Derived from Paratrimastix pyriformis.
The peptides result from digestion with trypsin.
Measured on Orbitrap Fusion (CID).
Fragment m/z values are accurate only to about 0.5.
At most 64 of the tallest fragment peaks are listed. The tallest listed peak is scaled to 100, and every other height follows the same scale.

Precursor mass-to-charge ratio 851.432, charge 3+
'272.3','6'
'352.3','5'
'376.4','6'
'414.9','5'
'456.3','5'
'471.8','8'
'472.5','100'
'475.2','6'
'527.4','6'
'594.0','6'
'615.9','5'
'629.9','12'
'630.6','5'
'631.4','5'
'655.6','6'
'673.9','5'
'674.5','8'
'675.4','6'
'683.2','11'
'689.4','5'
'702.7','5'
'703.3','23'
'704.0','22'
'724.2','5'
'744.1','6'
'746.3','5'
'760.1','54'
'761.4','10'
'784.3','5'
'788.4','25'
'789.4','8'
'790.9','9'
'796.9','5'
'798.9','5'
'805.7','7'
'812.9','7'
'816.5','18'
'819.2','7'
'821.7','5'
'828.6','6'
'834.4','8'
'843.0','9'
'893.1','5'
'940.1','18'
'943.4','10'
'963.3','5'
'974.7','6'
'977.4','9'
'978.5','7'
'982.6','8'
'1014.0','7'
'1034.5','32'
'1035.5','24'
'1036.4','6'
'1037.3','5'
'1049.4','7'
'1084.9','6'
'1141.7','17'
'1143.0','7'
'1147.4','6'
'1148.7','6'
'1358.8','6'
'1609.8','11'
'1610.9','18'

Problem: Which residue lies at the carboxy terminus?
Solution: Arginine [R].

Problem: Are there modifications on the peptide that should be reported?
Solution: Yes - a TMT 6/10/11-plex tag on the N-terminus.

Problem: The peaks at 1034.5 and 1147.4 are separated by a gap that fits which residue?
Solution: The gap is 112.9, which matches leucine or isoleucine (L/I), residue mass 113.1.

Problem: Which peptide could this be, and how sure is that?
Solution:
1) [TMT6plex]-RSEEPDPFAFLGGMDFAAIPR [0.99]

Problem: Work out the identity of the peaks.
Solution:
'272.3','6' y_2
'352.3','5' n/a
'376.4','6' n/a
'414.9','5' b_5++
'456.3','5' n/a
'471.8','8' n/a
'472.5','100' b_6++
'475.2','6' n/a
'527.4','6' y_5
'594.0','6' n/a
'615.9','5' n/a
'629.9','12' b_9++
'630.6','5' n/a
'631.4','5' n/a
'655.6','6' n/a
'673.9','5' n/a
'674.5','8' n/a
'675.4','6' n/a
'683.2','11' y_13++
'689.4','5' n/a
'702.7','5' n/a
'703.3','23' b_10++ or a_4
'704.0','22' n/a
'724.2','5' n/a
'744.1','6' n/a
'746.3','5' n/a
'760.1','54' b_11++
'761.4','10' n/a
'784.3','5' n/a
'788.4','25' b_12++
'789.4','8' y_7
'790.9','9' n/a
'796.9','5' n/a
'798.9','5' n/a
'805.7','7' y_15++
'812.9','7' n/a
'816.5','18' n/a
'819.2','7' n/a
'821.7','5' n/a
'828.6','6' n/a
'834.4','8' n/a
'843.0','9' n/a
'893.1','5' n/a
'940.1','18' b_15++
'943.4','10' b_6
'963.3','5' n/a
'974.7','6' n/a
'977.4','9' y_9
'978.5','7' y_9 isotope
'982.6','8' n/a
'1014.0','7' n/a
'1034.5','32' y_10
'1035.5','24' y_10 isotope
'1036.4','6' n/a
'1037.3','5' n/a
'1049.4','7' n/a
'1084.9','6' n/a
'1141.7','17' n/a
'1143.0','7' n/a
'1147.4','6' y_11
'1148.7','6' n/a
'1358.8','6' n/a
'1609.8','11' y_15
'1610.9','18' n/a

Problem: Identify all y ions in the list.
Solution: y2, y5, y7, y9, y10, y11, y13 and y15.

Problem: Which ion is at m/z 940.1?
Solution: Peak m/z 940.1 -> b_15++: the first 15 residues (RSEEPDPFAFLGGMD), charge 2+.

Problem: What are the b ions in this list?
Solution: b5, b6, b9, b11, b12 and b15.

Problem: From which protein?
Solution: RNA polymerase II subunit A C-terminal domain phosphatase (PAPYR_11774, A0ABQ8U335), residues 302 to 322.